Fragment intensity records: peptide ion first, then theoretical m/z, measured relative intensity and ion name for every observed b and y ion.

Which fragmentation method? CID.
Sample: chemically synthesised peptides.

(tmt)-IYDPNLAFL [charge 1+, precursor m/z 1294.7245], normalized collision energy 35
506.3176 7 b2
621.3445 100 b3
674.3872 6 y6
832.4402 11 b5
945.5243 27 b6
1016.5614 48 b7
1163.6299 41 b8

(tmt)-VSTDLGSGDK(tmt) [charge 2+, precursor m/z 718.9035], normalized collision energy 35
329.2386 21 b1
376.2757 88 y1
403.2345 2 y6++
416.2707 7 b2
491.3027 4 y2
517.3184 5 b3
548.3242 12 y3
632.3453 100 b4
635.3562 9 y4
692.3776 30 y5
745.4293 15 b5
802.4508 9 b6
805.4617 81 y6
889.4828 7 b7
920.4886 13 y7
946.5043 1 b8
1021.5363 10 y8
1061.5312 73 b9
1108.5684 41 y9

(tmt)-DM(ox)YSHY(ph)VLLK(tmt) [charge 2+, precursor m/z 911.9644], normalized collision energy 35
345.1971 49 b1
376.2757 100 y1
472.7746 21 y5++
489.3598 42 y2
492.2325 16 b2
541.3041 1 y6++
561.7119 6 b6++
584.8201 8 y7++
602.4438 46 y3
611.2461 6 b7++
655.2959 30 b3
666.3517 4 y8++
667.7881 7 b8++
701.5123 24 y4
724.3301 13 b9++
739.8694 27 y9++
742.3279 20 b4
879.3868 37 b5
944.5419 26 y5
1081.6008 22 y6
1122.4165 16 b6
1168.6329 33 y7
1221.4849 20 b7
1331.6962 18 y8
1334.5690 22 b8
1447.6531 41 b9
1478.7316 25 y9

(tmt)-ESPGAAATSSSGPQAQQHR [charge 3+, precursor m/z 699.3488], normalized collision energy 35
312.1779 26 y2
359.2128 13 b1
384.1990 13 y6++
432.7254 75 y7++
440.2365 40 y3
446.2448 15 b2
461.2361 68 y8++
504.7521 25 y9++
548.2681 40 y10++
568.2950 57 y4
591.7842 55 y11++
600.3190 17 b4
639.3322 62 y5
642.3080 66 y12++
671.3562 87 b5
677.8265 92 y13++
713.3451 8 y14++
742.3933 87 b6
748.8636 8 y15++
767.3907 13 y6
777.3744 4 y16++
813.4304 92 b7
825.9008 6 y17++
864.4435 100 y7
869.4168 9 y18++
914.4781 64 b8
921.4650 94 y8
961.4637 53 b18++
1001.5101 23 b9
1008.4969 43 y9
1088.5421 32 b10
1095.5291 38 y10
1175.5742 23 b11
1182.5610 25 y11
1232.5956 43 b12
1283.6086 4 y12
1354.6459 2 y13
1656.8026 2 b16
1784.8612 4 b17

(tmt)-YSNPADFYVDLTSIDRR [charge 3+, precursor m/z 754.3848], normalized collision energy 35
280.1692 2 y4++
323.6852 4 y5++
331.2201 49 y2
374.2090 5 y6++
393.2336 6 b1
430.7511 100 y7++
446.2470 1 y3
480.2656 5 b2
488.2645 4 y8++
537.7988 5 y9++
559.3311 1 y4
594.3085 54 b3
619.3304 3 y10++
646.3631 4 y5
691.3613 5 b4
692.8646 73 y11++
747.4108 4 y6
762.3984 9 b5
785.8966 3 y13++
834.4230 9 y14++
860.4948 7 y7
877.4253 92 b6
891.4445 7 y15++
934.9605 20 y16++
975.5218 4 y8
1024.4938 30 b7
1044.0178 37 b16++
1074.5902 3 y9
1187.5570 18 b8
1286.6255 11 b9
1384.7219 3 y11
1401.6525 37 b10
1514.7365 3 b11
1930.9272 20 b15

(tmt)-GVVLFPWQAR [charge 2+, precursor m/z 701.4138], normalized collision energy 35
246.1561 2 y2
287.1917 21 b1
374.2146 2 y3
386.2601 43 b2
485.3285 53 b3
560.2939 3 y4
598.4125 72 b4
657.3467 55 y5
745.4810 100 b5
804.4152 48 y6
842.5338 3 b6
917.4992 52 y7
1016.5676 63 y8
1028.6130 12 b7
1115.6360 12 y9
1156.6716 10 b8
1227.7087 14 b9

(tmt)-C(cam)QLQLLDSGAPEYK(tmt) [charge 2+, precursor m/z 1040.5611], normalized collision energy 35
376.2757 11 y1
390.2009 9 b1
490.7661 5 y7++
518.2595 17 b2
539.3391 29 y2
604.8217 3 y9++
631.3435 20 b3
668.3817 3 y3
759.4021 48 b4
765.4344 94 y4
836.4716 11 y5
845.9643 3 y13++
872.4861 41 b5
893.4930 20 y6
980.5250 100 y7
985.5702 34 b6
1095.5520 34 y8
1100.5972 91 b7
1187.6292 12 b8
1208.6360 27 y9
1244.6506 13 b9
1315.6877 42 b10
1321.7201 18 y10
1449.7787 6 y11
1541.7831 7 b12
1562.8628 5 y12
1690.9213 2 y13
1704.8464 4 b13

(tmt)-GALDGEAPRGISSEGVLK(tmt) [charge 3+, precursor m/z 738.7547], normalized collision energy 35
287.1917 4 b1
358.2288 7 b2
376.2757 15 y1
471.3128 8 b3
489.3598 15 y2
548.8011 6 b9++
559.8346 1 y9++
577.3118 2 b10++
586.3398 84 b4
588.4282 6 y3
633.8538 3 b11++
637.8851 4 y10++
643.3613 6 b5
645.4497 26 y4
677.3698 2 b12++
686.4115 10 y11++
720.8859 3 b13++
721.9301 46 y12++
772.4039 41 b6
774.4922 6 y5
785.4072 13 b14++
786.4514 15 y13++
813.9179 5 b15++
814.9621 100 y14++
843.4410 20 b7
861.5243 8 y6
863.4521 18 b16++
872.4756 12 y15++
919.9941 9 b17++
929.0176 10 y16++
948.5563 10 y7
964.5361 6 y17++
1061.6404 2 y8
1118.6619 9 y9

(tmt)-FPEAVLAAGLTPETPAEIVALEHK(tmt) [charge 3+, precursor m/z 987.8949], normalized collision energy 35
376.2757 18 y1
377.2386 10 b1
378.2343 3 y4++
413.7528 3 y5++
463.2870 2 y6++
474.2914 1 b2
513.3347 29 y2
519.8291 2 y7++
584.3504 3 y8++
603.3340 9 b3
619.8690 3 y9++
642.3773 20 y3
668.3953 27 y10++
674.3711 18 b4
718.9192 12 y11++
755.4613 26 y4
773.4395 43 b5
783.4404 11 y12++
826.4984 29 y5
831.9669 100 y13++
882.4907 33 y14++
886.5236 23 b6
925.5668 26 y6
939.0327 8 y15++
957.5607 30 b7
967.5435 27 y16++
1003.0620 8 y17++
1028.5978 27 b8
1038.6509 17 y7
1085.6193 27 b9
1095.1226 9 y19++
1144.6567 3 y20++
1167.6935 6 y8
1180.1753 2 y21++
1198.7034 34 b10
1238.7306 3 y9
1244.6967 3 y22++
1293.2230 29 y23++
1299.7510 82 b11
1335.7833 48 y10
1436.8311 6 y11
1525.8463 6 b13
1565.8737 3 y12
1626.8940 11 b14
1662.9264 49 y13
1763.9741 7 y14
1794.9839 1 b16

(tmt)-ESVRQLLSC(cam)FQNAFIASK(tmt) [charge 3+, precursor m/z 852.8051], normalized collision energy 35
351.2108 2 b4++
359.2128 3 b1
376.2757 11 y1
446.2448 2 b2
463.3078 26 y2
471.7821 2 b6++
528.3242 5 b7++
534.3448 56 y3
545.3132 2 b3
571.8402 4 b8++
647.4290 50 y4
651.8555 12 b9++
701.4144 4 b4
725.3897 12 b10++
751.3871 1 y11++
789.4190 51 b11++
794.4974 48 y5
829.4730 3 b5
846.4405 2 b12++
864.4713 2 y13++
865.5345 15 y6
881.9590 100 b13++
942.5570 11 b6
955.4932 95 b14++
979.5774 17 y7
1006.5511 2 y15++
1012.0353 56 b15++
1047.5538 26 b16++
1055.6411 15 b7
1091.0698 8 b17++
1099.6013 12 y17++
1107.6360 5 y8
1142.6731 4 b8
1254.7043 2 y9
1302.7037 3 b9
1449.7721 4 b10
1501.7671 1 y11
1577.8307 2 b11
1762.9108 1 b13